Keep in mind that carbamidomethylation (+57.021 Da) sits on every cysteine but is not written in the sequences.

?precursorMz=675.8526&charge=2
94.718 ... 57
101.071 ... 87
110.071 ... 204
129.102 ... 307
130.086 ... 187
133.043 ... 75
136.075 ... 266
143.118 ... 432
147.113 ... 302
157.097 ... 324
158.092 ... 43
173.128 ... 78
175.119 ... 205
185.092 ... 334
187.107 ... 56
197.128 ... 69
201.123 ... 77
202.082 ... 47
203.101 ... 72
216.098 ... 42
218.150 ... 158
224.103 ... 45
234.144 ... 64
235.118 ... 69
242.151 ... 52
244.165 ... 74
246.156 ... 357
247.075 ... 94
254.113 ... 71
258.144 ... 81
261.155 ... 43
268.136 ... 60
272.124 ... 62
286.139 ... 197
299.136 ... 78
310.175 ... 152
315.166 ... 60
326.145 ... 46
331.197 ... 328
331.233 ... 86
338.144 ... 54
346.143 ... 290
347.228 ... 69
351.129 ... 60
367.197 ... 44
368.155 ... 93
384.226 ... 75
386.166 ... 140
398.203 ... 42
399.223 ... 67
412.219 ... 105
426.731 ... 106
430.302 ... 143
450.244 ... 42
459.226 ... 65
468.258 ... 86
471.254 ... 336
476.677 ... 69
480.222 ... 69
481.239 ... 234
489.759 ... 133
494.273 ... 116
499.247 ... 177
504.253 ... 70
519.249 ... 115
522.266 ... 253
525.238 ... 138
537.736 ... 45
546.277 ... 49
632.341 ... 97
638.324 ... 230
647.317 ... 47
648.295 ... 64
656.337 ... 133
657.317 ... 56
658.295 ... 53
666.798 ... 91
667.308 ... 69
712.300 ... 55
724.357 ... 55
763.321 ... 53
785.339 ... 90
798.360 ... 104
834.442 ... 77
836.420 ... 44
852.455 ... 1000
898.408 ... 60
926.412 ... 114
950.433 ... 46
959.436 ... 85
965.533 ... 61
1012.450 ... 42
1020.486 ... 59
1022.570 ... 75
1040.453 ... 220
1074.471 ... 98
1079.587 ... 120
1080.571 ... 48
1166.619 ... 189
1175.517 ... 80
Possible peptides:
- SPSGGLPVSTHPSK, probability 99%
PTMs: none
Monoisotopic mass: 1349.6939 Da
Matched intensity: 48%
Protein: Protein piccolo (Pclo, Q9QYX7)
Neutral mass: 1349.691 Da
Order taken from the database: P7-V8, S9-T10
Ion assignments: 852.455 -> y8, 471.254 -> a6, 185.092 -> b2, 331.197 -> y3, 157.097 -> a2, 129.102 -> y1-H2O, 147.113 -> y1, 522.266 -> int(PVSTH), 481.239 -> b6-H2O, 638.324 -> y6-H2O, 110.071 -> H immonium, 1166.619 -> y12, 130.086 -> y1-NH3, 499.247 -> b6, 386.166 -> b5, 656.337 -> y6, 1079.587 -> y11, 426.731 -> y8(2+), 412.219 -> int(PSGGL), 632.341 -> y13(2+), 368.155 -> b5-H2O, 468.258 -> y4, 299.136 -> int(PSGG), 834.442 -> y8-H2O, 1022.570 -> y10, 254.113 -> b3-H2O, 234.144 -> y2, 272.124 -> b3, 965.533 -> y9, 315.166 -> int(SGGL), 202.082 -> int(SGG), 326.145 -> int(STH), 450.244 -> y4-H2O

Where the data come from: Sample species: Mus musculus. Recorded for this sample: genotype: wild type. The digesting enzyme was trypsin. Fragmentation was carried out by HCD, with Q Exactive Plus as the instrument.